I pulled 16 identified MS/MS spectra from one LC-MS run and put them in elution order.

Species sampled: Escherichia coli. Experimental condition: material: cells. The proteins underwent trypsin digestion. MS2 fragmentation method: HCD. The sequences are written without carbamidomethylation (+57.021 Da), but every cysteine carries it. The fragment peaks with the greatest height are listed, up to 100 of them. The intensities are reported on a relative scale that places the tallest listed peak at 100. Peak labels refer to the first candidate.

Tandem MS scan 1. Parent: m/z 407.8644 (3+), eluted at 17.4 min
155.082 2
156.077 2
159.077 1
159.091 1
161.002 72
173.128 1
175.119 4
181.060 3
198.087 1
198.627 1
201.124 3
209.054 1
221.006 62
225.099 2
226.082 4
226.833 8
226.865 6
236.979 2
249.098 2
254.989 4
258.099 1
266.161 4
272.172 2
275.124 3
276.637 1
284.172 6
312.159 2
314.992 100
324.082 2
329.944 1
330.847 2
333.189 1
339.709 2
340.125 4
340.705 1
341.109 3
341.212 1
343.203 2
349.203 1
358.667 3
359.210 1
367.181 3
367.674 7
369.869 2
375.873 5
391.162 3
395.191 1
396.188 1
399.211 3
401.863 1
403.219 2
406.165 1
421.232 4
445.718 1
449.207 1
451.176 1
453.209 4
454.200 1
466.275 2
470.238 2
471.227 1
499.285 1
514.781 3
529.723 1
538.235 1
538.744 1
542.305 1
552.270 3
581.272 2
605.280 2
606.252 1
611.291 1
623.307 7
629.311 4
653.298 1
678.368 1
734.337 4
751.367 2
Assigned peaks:
y2 284.17
y3 421.23
y4 552.27
y4(2+) 276.64
y5 623.31
y5(2+) 312.16
y6 751.37
b4 471.23
b9(2+) 538.24
y2-H2O 266.16
y3-H2O 403.22
y6-NH3 734.34
y6-NH3(2+) 367.67
y9-NH3(2+) 538.74
b2-H2O 225.10
b2-NH3 226.08
b3-H2O 340.13
b3-NH3 341.11
b4-H2O 453.21
b4-NH3 454.20
b5-H2O 581.27
b6-NH3 653.30
b9-NH3(2+) 529.72
precursor-H2O(3+) 401.86
precursor(2+) 611.29
Best candidate: QNDLQAMHHK
P(correct): 99%
Intensity explained: 17%
Observed mass: 1220.571 Da

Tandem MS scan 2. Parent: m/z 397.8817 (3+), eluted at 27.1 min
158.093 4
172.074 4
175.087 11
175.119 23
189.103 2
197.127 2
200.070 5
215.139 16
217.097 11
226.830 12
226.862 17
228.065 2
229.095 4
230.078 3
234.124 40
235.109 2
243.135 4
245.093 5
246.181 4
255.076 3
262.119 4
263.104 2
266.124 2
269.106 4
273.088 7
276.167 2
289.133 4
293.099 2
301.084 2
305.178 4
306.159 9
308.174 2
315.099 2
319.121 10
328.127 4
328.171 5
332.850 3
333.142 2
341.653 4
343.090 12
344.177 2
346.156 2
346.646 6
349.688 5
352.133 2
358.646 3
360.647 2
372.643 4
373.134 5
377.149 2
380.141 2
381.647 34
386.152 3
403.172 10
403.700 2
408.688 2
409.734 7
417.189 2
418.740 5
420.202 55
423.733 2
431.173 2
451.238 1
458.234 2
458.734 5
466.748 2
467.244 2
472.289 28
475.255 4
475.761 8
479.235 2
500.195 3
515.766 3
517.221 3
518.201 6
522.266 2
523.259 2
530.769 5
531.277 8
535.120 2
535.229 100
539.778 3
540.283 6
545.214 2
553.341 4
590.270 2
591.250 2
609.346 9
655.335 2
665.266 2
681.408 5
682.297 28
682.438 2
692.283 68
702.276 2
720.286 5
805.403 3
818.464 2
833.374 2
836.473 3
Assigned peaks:
y2 246.18
y5 553.34
y6 681.41
y7 818.46
y7(2+) 409.73
y8(2+) 475.26
y9(2+) 539.78
b2 243.14
b7 833.37
b7(2+) 417.19
b9(2+) 523.26
y8-NH3(2+) 466.75
y9-H2O(2+) 530.77
a2 215.14
Best candidate: LEMHQGHLVK
P(correct): 90%
Intensity explained: 8%
Observed mass: 1190.623 Da

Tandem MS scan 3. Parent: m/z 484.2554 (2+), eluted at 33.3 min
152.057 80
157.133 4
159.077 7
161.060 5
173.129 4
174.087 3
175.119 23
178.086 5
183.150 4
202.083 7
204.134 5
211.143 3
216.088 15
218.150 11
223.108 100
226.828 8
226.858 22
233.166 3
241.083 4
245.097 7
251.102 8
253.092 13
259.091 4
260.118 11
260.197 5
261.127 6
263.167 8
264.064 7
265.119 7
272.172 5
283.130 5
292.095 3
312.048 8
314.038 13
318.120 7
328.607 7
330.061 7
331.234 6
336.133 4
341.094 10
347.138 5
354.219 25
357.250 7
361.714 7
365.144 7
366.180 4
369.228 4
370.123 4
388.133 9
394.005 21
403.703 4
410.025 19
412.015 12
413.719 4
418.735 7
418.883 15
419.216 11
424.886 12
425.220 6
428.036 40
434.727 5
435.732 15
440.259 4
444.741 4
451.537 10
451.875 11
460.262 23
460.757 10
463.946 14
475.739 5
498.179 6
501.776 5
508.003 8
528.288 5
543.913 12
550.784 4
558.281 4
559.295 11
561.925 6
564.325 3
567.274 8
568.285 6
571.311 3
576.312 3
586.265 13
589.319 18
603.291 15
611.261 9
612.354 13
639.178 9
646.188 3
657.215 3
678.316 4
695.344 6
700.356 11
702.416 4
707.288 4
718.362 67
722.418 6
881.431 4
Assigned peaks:
y2 260.20
y3 357.25
y6 722.42
y6(2+) 361.71
y7(2+) 418.74
b4 498.18
b5 611.26
precursor-NH3(2+) 475.74
Best candidate: MNHDIPLK
P(correct): 90%
Intensity explained: 5%
Observed mass: 966.496 Da
Likely co-fragmented peptide: SYEEELAK, 2+, precursor 484.73. Ions: y2 218.15, b2 251.10, y3 331.23, y5 589.32, y6 718.36, y7 881.43

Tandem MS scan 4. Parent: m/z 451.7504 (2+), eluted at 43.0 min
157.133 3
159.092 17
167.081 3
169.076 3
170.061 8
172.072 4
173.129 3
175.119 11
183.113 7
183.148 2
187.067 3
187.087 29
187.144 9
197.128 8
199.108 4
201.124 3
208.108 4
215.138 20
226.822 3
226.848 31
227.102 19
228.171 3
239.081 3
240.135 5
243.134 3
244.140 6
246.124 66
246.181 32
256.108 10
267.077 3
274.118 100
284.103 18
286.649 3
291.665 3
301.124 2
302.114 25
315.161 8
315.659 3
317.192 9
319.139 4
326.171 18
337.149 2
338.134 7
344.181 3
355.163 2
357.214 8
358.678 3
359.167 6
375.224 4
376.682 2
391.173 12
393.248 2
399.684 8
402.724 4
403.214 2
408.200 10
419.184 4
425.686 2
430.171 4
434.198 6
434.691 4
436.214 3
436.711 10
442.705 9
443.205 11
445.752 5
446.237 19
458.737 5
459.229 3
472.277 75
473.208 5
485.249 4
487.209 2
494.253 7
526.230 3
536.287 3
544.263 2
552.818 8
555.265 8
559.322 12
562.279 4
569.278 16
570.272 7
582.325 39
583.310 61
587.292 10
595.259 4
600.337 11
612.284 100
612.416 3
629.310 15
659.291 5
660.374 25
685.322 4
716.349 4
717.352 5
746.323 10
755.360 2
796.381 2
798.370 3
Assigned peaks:
y1 175.12
y3 317.19
y4 446.24
y5 559.32
y6 660.37
b2 243.13
b3 344.18
b3-H2O 326.17
a2 215.14
Best candidate: EITLEAAR
P(correct): 90%
Intensity explained: 11%
Observed mass: 901.486 Da
Likely co-fragmented peptide: DWQPEVK, 2+, precursor 451.22. Ions: y2 246.18, b2 302.11, y3 375.22, b3 430.17, y4 472.28, y5 600.34

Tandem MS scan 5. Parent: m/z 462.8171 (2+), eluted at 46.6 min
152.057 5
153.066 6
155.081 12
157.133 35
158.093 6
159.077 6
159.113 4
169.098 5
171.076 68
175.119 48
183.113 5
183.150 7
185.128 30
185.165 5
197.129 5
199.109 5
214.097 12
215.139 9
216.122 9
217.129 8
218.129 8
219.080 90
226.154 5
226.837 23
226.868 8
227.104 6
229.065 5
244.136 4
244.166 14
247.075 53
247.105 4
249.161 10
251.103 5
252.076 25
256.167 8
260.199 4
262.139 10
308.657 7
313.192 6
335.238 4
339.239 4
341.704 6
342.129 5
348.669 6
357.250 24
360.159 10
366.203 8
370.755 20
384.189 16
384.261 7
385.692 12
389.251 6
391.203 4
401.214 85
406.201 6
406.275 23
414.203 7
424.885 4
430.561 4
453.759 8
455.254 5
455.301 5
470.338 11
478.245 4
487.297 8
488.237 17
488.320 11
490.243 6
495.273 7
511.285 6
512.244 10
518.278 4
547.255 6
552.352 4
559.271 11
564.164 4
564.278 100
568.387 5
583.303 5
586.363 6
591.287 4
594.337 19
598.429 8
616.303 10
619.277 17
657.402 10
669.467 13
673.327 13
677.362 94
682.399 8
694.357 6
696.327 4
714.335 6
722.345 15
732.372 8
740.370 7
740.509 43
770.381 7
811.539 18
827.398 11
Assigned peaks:
y2 260.20
y3 357.25
y4 470.34
y5 598.43
y6 669.47
y6(2+) 335.24
y7 740.51
y7(2+) 370.76
y8 811.54
y8(2+) 406.28
b2 185.13
b3 256.17
b5 455.30
b6 568.39
y3-H2O 339.24
a2 157.13
Best candidate: LAAAKLPIK
P(correct): 99%
Intensity explained: 18%
Observed mass: 923.620 Da
Likely co-fragmented peptide: DMLYPER, 2+, precursor 462.22. Ions: y1 175.12, b2 247.08, b3 360.16, y3 401.21, y4 564.28, y5 677.36

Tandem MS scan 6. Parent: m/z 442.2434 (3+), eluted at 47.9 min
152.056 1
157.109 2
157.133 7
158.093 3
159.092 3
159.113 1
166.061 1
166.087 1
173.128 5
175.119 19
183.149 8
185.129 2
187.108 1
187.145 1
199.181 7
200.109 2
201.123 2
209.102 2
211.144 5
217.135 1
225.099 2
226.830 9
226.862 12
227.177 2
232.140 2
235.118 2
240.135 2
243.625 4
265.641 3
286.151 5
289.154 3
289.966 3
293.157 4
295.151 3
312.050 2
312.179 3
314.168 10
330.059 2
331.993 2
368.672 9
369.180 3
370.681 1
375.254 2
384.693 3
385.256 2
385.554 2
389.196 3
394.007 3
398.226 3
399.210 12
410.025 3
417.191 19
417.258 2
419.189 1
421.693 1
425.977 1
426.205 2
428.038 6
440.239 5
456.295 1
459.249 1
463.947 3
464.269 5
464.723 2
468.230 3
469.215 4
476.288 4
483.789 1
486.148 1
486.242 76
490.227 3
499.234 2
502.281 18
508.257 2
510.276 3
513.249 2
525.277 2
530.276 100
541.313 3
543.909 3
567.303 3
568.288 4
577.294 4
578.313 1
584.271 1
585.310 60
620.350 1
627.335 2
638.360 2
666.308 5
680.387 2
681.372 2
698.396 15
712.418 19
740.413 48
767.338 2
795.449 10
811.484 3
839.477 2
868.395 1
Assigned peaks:
y1 175.12
y2 312.18
y3 399.21
y3(2+) 200.11
y4 486.24
y4(2+) 243.63
y5 585.31
y5(2+) 293.16
y6 698.40
y7 795.45
y7(2+) 398.23
b2 286.15
b3 417.19
b3(2+) 209.10
b4 530.28
b4(2+) 265.64
b5 627.34
b5(2+) 314.17
b6 740.41
b7 839.48
y1-H2O 157.11
y1-NH3 158.09
y2-NH3 295.15
y4-H2O 468.23
y4-NH3 469.22
y5-H2O 567.30
y5-NH3 568.29
y6-H2O 680.39
y6-NH3 681.37
b4-NH3 513.25
a3 389.20
a4 502.28
a6 712.42
a7 811.48
int VS-CO 159.11
int LP-CO 183.15
int VS 187.11
int LP 211.14
int SH 225.10
Best candidate: REMLPLVSSHR
P(correct): 99%
Intensity explained: 74%
Observed mass: 1323.708 Da

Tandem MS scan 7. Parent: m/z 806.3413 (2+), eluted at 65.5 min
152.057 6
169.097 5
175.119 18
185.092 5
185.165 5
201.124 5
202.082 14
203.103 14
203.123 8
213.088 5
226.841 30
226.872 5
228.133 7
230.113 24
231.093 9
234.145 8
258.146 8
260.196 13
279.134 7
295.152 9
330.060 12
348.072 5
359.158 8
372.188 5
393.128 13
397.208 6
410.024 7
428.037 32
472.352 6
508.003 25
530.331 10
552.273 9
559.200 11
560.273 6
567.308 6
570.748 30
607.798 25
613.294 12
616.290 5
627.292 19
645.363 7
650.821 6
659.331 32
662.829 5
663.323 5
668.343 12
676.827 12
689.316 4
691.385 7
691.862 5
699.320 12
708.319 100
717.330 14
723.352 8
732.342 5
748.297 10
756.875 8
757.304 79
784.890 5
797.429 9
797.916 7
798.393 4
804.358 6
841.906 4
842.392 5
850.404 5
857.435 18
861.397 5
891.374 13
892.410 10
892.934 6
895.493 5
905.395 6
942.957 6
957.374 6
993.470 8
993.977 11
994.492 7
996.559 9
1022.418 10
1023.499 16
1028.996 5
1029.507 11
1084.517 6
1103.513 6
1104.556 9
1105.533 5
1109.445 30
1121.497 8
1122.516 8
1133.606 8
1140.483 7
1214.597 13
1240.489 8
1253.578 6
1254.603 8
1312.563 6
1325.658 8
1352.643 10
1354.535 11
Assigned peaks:
y2 234.15
y3 397.21
y4 560.27
y5 689.32
y7 891.37
y8 1022.42
y9 1109.45
y10 1240.49
y11 1354.54
b3 258.15
b4 372.19
Best candidate: SGINMSMSDEYYSK
P(correct): 90%
Intensity explained: 10%
Observed mass: 1610.668 Da

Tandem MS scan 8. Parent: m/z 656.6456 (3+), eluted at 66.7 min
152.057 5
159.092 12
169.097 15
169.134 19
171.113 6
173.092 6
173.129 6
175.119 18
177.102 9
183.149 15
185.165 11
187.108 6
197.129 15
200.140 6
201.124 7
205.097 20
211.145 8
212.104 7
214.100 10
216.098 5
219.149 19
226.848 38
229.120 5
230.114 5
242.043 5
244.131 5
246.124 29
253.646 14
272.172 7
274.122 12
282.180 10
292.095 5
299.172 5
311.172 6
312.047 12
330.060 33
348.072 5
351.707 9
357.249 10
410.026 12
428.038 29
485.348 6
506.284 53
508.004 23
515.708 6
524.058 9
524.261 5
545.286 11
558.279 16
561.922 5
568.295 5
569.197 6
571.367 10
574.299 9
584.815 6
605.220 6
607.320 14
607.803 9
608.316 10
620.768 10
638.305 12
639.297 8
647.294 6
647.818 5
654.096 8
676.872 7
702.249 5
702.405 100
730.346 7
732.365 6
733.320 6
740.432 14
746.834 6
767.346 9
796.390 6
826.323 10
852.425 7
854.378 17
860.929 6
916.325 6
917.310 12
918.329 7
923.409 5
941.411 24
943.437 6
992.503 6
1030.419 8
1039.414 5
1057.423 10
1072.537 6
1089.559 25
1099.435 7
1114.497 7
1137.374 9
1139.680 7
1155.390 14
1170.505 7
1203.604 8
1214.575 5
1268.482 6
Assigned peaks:
y3 357.25
y4 485.35
y8 992.50
y9 1089.56
y9(2+) 545.29
y10 1203.60
y13(2+) 796.39
b2 205.10
y9-NH3 1072.54
y12-NH3(2+) 730.35
a2 177.10
Best candidate: FGATDCINPNDYDKPIK
P(correct): 90%
Intensity explained: 10%
Observed mass: 1966.915 Da

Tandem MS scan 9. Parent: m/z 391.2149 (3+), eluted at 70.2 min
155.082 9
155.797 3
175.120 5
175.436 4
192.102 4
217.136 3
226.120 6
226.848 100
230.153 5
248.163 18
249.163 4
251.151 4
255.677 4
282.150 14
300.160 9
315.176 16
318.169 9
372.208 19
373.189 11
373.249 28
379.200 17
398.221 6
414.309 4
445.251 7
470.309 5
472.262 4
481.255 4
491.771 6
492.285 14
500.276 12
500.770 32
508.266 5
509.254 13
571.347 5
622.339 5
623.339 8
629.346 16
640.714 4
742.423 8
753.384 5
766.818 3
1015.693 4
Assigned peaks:
y2 248.16
y3 379.20
y4 492.29
y5 629.35
y5(2+) 315.18
y6 742.42
y7(2+) 445.25
y9(3+) 372.21
b2 155.08
y2-H2O 230.15
y8-H2O(2+) 500.28
y8-NH3(2+) 500.77
int PQF 373.19
int FLH 398.22
Best candidate: GPQFLHIMTK
P(correct): 99%
Intensity explained: 41%
Observed mass: 1170.623 Da

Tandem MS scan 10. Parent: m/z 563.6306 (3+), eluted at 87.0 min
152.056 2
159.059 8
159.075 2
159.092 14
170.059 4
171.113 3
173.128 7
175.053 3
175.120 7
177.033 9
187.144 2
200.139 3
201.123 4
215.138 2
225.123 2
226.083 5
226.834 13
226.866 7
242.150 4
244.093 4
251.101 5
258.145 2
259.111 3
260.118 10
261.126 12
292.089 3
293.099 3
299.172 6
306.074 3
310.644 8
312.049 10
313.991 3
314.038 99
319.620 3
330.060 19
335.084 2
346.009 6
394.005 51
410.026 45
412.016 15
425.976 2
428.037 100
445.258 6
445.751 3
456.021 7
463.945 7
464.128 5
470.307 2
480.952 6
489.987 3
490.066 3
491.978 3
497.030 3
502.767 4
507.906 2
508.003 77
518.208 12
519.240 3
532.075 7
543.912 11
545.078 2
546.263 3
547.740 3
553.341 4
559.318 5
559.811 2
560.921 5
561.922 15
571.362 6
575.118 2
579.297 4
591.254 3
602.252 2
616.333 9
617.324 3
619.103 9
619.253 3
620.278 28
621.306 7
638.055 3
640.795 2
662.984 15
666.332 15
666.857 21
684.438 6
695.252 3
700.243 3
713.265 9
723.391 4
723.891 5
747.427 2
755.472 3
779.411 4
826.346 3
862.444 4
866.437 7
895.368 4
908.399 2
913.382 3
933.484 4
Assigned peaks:
y1 175.12
y7(2+) 445.26
y8(2+) 502.77
y9(2+) 559.32
y10(2+) 616.33
y11(2+) 666.86
y12(2+) 723.39
b2 244.09
b2-H2O 226.08
y12(2+) 13C 723.89
Best candidate: ENITNLDACITRLR
P(correct): 90%
Intensity explained: 7%
Observed mass: 1687.870 Da
Likely co-fragmented peptide: HCQETGLSLSGLMMK, 3+, precursor 564.60. Ions: y5 579.30, y6 666.33, b6 713.27, y7 779.41, b7 826.35, b8 913.38

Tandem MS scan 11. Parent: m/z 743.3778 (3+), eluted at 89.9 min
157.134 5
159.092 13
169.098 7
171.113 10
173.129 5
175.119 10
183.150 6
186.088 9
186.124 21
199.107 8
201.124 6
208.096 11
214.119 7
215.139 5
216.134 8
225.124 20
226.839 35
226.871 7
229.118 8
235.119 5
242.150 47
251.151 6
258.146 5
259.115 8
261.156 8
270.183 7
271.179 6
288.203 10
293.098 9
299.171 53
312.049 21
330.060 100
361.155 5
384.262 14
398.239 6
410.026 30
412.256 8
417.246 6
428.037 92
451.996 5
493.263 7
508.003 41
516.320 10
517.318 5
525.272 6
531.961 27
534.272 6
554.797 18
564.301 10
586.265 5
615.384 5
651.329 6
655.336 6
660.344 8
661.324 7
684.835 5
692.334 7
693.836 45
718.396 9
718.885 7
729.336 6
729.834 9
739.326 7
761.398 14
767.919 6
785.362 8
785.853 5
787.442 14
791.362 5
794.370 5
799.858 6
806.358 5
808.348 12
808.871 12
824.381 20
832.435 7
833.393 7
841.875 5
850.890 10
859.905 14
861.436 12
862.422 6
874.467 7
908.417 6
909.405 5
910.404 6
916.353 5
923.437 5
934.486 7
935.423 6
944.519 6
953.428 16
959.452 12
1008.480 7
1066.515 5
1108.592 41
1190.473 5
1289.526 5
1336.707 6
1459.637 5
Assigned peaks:
y1 175.12
y8 660.34
y9 761.40
y10 874.47
y12 1108.59
y12(2+) 554.80
y14 1336.71
y15(2+) 718.40
y16(2+) 767.92
y17(2+) 832.44
y19(2+) 934.49
b2 214.12
b3 361.16
a2 186.12
Best candidate: NVM[+15.9949]GFEVVEVPHLTAGGAGTAR
P(correct): 90%
Intensity explained: 13%
Observed mass: 2227.112 Da

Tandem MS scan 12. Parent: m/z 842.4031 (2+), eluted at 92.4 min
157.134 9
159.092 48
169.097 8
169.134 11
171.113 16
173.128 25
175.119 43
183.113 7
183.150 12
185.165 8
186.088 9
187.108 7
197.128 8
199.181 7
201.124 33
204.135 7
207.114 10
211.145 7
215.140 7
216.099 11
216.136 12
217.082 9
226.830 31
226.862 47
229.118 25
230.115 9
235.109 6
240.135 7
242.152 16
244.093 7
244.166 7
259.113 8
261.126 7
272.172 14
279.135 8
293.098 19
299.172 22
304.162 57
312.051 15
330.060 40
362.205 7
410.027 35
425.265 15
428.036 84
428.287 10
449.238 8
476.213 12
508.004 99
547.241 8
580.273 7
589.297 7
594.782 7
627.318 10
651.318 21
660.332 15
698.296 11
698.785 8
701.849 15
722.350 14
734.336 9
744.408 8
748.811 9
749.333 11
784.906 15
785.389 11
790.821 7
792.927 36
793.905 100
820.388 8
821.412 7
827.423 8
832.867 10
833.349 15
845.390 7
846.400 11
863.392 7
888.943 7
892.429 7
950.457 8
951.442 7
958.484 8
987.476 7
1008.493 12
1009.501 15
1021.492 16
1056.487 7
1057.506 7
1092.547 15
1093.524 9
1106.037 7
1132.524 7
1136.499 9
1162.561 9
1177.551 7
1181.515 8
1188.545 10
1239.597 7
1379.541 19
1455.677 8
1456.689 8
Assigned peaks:
y3 362.21
y4 449.24
y5 580.27
y6 651.32
y7 722.35
y8 821.41
y9 950.46
y10 1021.49
y11 1092.55
y12 1239.60
y14 1455.68
b2 229.12
b7 734.34
b8 863.39
y2-H2O 216.10
y2-NH3 217.08
a2 201.12
y14 13C 1456.69
Best candidate: VETDFAAEVAAMSKQS
P(correct): 90%
Intensity explained: 14%
Observed mass: 1682.792 Da

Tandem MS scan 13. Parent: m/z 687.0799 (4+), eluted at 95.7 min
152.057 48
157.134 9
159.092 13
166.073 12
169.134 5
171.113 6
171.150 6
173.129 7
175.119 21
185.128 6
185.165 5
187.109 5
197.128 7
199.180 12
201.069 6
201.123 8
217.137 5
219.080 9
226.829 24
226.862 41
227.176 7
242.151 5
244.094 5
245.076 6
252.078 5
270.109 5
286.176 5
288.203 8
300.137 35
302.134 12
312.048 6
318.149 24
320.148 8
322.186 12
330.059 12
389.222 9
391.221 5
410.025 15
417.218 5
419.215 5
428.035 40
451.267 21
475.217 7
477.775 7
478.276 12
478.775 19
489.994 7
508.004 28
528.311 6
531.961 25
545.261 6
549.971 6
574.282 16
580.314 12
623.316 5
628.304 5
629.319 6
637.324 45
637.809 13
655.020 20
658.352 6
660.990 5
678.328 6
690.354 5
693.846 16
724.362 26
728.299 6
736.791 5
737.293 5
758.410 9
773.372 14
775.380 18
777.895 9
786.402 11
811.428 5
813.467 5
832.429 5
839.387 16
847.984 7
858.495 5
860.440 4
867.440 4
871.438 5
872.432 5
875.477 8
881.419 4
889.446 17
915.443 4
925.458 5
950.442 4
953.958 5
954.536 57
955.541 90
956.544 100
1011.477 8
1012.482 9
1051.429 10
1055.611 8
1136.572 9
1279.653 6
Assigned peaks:
y1 175.12
y2 288.20
y3 451.27
y4 580.31
y5 637.32
y6 724.36
y7 839.39
b5 545.26
b6 658.35
b7 773.37
b8 872.43
b12(2+) 693.85
b13(2+) 775.38
b15(2+) 889.45
b16(2+) 953.96
b17(2+) 1011.48
b11-H2O(2+) 628.30
Best candidate: KADETIDVYTHIYLDEDSGEYLR
P(correct): 99%
Intensity explained: 19%
Observed mass: 2744.290 Da

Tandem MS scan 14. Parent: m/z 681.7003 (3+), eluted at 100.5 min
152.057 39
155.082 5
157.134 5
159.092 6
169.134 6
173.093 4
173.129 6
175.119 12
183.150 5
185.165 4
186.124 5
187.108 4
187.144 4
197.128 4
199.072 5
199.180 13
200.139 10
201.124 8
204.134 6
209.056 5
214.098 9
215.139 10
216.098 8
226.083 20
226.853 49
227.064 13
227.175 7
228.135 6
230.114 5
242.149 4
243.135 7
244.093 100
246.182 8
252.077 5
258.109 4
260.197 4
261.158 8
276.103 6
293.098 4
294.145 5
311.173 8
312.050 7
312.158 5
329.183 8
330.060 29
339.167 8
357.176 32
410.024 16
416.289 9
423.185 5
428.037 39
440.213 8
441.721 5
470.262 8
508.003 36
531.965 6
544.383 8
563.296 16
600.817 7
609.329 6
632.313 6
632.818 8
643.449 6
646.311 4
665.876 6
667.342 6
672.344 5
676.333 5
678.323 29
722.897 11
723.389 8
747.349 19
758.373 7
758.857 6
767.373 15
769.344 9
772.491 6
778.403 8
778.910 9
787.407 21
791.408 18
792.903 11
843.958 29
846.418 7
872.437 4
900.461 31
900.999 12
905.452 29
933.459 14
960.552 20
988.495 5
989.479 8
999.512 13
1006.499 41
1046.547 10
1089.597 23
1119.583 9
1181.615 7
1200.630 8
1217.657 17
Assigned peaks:
y2 246.18
y4 416.29
y5 544.38
y6 643.45
y7 772.49
y9 960.55
y10 1089.60
y11 1217.66
y11(2+) 609.33
y12(2+) 665.88
y13(2+) 722.90
y14(2+) 787.41
y15(2+) 843.96
b2 244.09
b3 357.18
b4 470.26
y11-NH3 1200.63
y11-NH3(2+) 600.82
y14-H2O(2+) 778.40
y14-NH3(2+) 778.91
b2-H2O 226.08
b2-NH3 227.06
b3-H2O 339.17
a2 216.10
a3 329.18
Best candidate: DQLLENLQEGMEVKGIVK
P(correct): 99%
Intensity explained: 33%
Observed mass: 2042.079 Da

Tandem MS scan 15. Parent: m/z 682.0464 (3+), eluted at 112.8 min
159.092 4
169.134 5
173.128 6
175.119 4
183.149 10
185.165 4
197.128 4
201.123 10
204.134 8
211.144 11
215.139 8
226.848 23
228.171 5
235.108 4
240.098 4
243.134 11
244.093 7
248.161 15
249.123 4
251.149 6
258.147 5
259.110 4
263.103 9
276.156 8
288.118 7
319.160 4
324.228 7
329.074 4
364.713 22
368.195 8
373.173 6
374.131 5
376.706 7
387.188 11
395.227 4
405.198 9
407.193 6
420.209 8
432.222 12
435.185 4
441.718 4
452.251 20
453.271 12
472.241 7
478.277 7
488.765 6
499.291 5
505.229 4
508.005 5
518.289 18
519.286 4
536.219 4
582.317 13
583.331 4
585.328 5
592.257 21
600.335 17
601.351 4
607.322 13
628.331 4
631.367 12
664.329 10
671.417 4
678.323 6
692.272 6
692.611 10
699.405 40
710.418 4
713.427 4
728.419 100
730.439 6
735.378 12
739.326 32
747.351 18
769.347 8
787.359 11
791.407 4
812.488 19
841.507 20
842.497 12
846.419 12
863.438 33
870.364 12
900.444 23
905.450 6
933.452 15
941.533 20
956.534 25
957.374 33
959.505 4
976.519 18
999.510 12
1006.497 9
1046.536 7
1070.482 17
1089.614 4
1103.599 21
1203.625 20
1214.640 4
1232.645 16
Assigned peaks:
y2 276.16
y3 405.20
y4 518.29
y5 631.37
y6 728.42
y6(2+) 364.71
y7 841.51
y8 956.53
y9 1103.60
y10 1232.65
b2 228.17
b5 499.29
b6 600.34
b7 699.41
b8 812.49
b9 941.53
b11 1203.63
y2-H2O 258.15
y3-H2O 387.19
y6-H2O 710.42
y10-H2O 1214.64
b2-NH3 211.14
int LPL 324.23
int VGDT 373.17
int PLLE 453.27
int IEFD 505.23
int PLLEE 582.32
Best candidate: VKVGDTVIEFDLPLLEEK
P(correct): 99%
Intensity explained: 40%
Observed mass: 2043.117 Da
Likely co-fragmented peptide: DRVEDATLVLSVGDEVEAK, 3+, precursor 682.35. Ions: y7 747.35, b7 787.36, y8 846.42, b8 900.44, y9 933.45, b9 999.51, y10 1046.54

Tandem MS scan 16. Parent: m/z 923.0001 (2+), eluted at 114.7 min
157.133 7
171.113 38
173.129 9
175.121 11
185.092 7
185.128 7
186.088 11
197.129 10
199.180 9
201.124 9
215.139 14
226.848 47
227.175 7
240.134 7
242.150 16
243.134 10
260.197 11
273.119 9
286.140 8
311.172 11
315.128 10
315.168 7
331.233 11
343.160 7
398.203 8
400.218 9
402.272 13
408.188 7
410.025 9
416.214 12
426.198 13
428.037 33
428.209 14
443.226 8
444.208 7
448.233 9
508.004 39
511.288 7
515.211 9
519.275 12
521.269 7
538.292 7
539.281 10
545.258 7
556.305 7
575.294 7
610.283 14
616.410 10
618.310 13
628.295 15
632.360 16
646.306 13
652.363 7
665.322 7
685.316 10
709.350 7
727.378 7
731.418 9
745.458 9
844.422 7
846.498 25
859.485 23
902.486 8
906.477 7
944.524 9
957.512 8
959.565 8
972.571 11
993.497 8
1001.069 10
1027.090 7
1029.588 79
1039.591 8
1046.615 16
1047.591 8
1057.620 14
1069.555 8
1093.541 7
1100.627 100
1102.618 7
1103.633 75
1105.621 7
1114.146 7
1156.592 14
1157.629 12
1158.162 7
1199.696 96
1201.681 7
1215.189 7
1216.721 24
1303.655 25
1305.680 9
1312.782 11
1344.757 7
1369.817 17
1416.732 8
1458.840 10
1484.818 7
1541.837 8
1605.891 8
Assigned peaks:
y1 175.12
y4 448.23
y5 519.28
y6 632.36
y7 731.42
y8 859.49
y9 972.57
y10 1029.59
y11 1100.63
y12 1199.70
y13 1312.78
y14 1369.82
y15 1484.82
y16 1541.84
b7 646.31
b2-H2O 185.09
b3-H2O 286.14
b4-H2O 343.16
b6-H2O 515.21
b7-H2O 628.30
a7 618.31
int AGL 242.15
Best candidate: TTTGDGIVAGLQVLAAMAR
P(correct): 99%
Intensity explained: 35%
Observed mass: 1843.986 Da